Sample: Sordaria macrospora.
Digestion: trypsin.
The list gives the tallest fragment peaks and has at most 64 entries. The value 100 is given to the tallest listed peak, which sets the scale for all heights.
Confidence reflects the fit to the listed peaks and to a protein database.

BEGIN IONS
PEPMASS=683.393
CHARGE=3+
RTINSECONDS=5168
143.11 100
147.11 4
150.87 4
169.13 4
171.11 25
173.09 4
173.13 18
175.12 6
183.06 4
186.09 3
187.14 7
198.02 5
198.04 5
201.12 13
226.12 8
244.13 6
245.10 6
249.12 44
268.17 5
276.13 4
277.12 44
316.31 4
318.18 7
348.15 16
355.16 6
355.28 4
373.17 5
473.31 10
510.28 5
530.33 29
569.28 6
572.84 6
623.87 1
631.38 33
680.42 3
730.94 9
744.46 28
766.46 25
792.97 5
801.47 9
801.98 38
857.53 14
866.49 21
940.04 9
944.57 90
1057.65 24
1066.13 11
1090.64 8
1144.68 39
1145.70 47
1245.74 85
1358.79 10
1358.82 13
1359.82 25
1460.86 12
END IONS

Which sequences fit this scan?
#1 GIFEAATLTSLSLLTGPTKK, firm

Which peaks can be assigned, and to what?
{"y1": 147.11, "b2": 171.11, "int AT": 173.09, "int SL-CO": 173.13, "int SL": 201.12, "int AAT-H2O": 226.12, "int AAT": 244.13, "int FE-CO": 249.12, "int FE": 277.12, "b3": 318.18, "int FEA": 348.15, "int EAAT": 373.17, "y4": 473.31, "y5": 530.33, "y11++": 572.84, "y6": 631.38, "y7": 744.46, "y16-NH3++": 792.97, "y16++": 801.47, "y9": 944.57, "y10": 1057.65, "y11": 1144.68, "y12": 1245.74, "y13": 1358.82}

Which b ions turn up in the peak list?
b2 and b3.

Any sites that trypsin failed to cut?
The chain stayed uncut after K19, which makes 1.

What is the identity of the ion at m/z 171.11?
Peak m/z 171.11 -> b2: the first 2 residues (GI), charge 1+.